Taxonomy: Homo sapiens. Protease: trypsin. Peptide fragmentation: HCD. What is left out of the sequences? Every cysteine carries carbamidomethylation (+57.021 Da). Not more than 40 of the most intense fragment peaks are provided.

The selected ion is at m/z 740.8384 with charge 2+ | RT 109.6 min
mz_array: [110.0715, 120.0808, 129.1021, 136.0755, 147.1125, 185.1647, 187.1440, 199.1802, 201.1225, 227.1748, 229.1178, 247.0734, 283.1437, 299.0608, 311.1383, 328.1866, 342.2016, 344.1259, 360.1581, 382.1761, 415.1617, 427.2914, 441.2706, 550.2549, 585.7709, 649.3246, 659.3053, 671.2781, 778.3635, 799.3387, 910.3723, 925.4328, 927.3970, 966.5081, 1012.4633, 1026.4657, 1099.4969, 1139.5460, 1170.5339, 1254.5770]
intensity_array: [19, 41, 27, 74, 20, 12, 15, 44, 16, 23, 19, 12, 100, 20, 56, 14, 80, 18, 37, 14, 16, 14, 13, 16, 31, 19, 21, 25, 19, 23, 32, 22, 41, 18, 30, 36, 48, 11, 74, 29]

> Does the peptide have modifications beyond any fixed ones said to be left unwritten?
Modifications to report: none.

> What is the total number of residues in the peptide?
11 amino acid residues.

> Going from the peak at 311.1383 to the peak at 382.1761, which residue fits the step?
Subtraction gives 71.0378, which matches the residue mass of alanine (A) (71.0371).

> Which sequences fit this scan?
1. YFASSFEWCRK, very high, 99%

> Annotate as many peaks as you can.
[(147.1125, "y1 +K"), (649.3246, "y4 +WCR"), (778.3635, "y5 +E"), (925.4328, "y6 +F"), (1012.4633, "y7 +S"), (1099.4969, "y8 +S"), (550.2549, "y8++"), (1170.5339, "y9 +A"), (585.7709, "y9++"), (659.3053, "y10++ +F"), (311.1383, "b2 +YF"), (382.1761, "b3 +A"), (129.1021, "y1-H2O"), (283.1437, "a2"), (120.0808, "imm. F"), (136.0755, "imm. Y")]

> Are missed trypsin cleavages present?
It contains 1, located after R10.

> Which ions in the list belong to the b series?
b2 and b3.

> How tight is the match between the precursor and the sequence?
Error in ppm: +1.2 (calculated m/z 740.8375).